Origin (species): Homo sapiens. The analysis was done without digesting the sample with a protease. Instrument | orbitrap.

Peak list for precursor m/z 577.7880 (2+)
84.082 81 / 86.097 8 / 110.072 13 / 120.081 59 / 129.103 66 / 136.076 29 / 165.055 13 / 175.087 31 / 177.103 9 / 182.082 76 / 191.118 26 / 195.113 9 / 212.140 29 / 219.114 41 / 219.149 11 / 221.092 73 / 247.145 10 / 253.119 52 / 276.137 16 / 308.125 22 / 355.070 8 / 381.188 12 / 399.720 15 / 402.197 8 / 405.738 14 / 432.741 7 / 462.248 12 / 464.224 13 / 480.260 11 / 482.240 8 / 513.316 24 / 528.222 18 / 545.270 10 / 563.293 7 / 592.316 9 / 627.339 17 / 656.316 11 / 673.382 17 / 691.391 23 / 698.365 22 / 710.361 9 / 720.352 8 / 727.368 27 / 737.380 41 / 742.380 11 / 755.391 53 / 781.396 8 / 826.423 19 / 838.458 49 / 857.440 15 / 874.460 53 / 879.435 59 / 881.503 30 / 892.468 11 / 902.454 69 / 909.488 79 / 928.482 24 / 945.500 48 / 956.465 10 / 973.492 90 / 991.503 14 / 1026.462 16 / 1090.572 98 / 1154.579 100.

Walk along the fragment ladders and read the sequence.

From precursor m/z 577.7880 and charge 2+, the neutral mass comes to 1153.561 Da.

y series, read from the C-terminus, starting from water plus a proton (19.018):
y1 182.082: +163.064 = Y
y2 253.119: +71.037 = A
y? 627.339: +374.220 = a gap, not read here
y? 742.380: +115.041 = D
y? 879.435: +137.055 = H
y? 1026.462: +147.027 = M(+15.99)
Gap between the last y ion and the whole peptide (MH+): 128.11 = K

Stepping through the b ions from the N-terminus, beginning from a proton (1.007):
b2 276.137: +275.130 = a gap that may be F + Q, or K + M(+15.99) (this step gives no order)
b4 528.222: +252.085 = a gap that may be D + H (this step gives no order)
b5 656.316: +128.094 = K
b6 755.391: +99.075 = V
b7 902.454: +147.063 = F
b8 973.492: +71.038 = A
Subtract the last b ion from the whole peptide (MH+, less water): 163.07 = Y

The peptide KM[+15.9949]HDKVFAY is the match, with a theoretical mass of 1153.559 Da.

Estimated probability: 0.99
Ions assigned: y1 +Y at 182.082 | y2 +A at 253.119 | y5 +KVF at 627.339 | y6 +D at 742.380 | y7 +H at 879.435 | y8 +M[+15.9949] at 1026.462 | b2 +KM[+15.9949] at 276.137 | b4 +HD at 528.222 | b5 +K at 656.316 | b6 +V at 755.391 | b7 +F at 902.454 | b8 +A at 973.492 | b2-64 at 212.140 | b4-64 at 464.224 | b5-64 at 592.316 | b6-64 at 691.391 | b6-18 at 737.380 | b7-64 at 838.458 | b8-64 at 909.488 | b8-17 at 956.465 | a7 at 874.460 | a8 at 945.500 | int. HDK at 381.188 | K-17 immonium at 84.082 | H immonium at 110.072 | F immonium at 120.081 | Y immonium at 136.076